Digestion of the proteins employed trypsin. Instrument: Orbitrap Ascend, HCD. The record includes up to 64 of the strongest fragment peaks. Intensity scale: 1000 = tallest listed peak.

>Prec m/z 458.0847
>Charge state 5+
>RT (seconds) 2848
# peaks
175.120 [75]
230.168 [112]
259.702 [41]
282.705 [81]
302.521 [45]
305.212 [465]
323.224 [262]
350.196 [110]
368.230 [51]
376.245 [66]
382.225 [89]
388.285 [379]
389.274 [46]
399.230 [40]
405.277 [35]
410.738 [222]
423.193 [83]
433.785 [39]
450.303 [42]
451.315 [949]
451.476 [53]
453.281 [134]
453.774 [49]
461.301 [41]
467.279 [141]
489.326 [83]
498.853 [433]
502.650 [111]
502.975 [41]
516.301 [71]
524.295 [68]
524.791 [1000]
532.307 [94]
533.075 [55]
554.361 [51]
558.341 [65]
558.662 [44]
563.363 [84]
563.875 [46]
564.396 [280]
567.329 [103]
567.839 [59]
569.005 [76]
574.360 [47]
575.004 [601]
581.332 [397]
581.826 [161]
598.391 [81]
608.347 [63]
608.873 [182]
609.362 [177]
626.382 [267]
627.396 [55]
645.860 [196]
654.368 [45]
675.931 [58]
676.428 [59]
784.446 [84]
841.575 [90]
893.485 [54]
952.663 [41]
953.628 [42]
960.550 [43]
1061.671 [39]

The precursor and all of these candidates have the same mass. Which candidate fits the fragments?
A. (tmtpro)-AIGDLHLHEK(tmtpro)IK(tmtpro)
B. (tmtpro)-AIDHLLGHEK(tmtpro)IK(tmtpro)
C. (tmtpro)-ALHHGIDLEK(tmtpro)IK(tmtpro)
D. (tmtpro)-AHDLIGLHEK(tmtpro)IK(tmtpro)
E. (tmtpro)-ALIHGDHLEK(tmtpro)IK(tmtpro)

(tmtpro)-ALHHGIDLEK(tmtpro)IK(tmtpro), choice C. The number of matched b and y ions is 9 for A, 9 for B, 14 for C, 8 for D and 11 for E.

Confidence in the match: 0.99
Fragment assignments: 282.71 y2++; 305.21 whole tag; 350.20 b7+++; 376.25 b1+; 382.23 b4++; 410.74 b5++; 423.19 internal HGID; 451.32 y1+; 467.28 b6++; 489.33 b2+; 498.85 y3++; 524.79 b7++; 554.36 y4-H2O++; 563.36 y4++; 564.40 y2+; 575.00 b10+++; 581.33 b8++; 598.39 a3+; 626.38 b3+; 645.86 b9++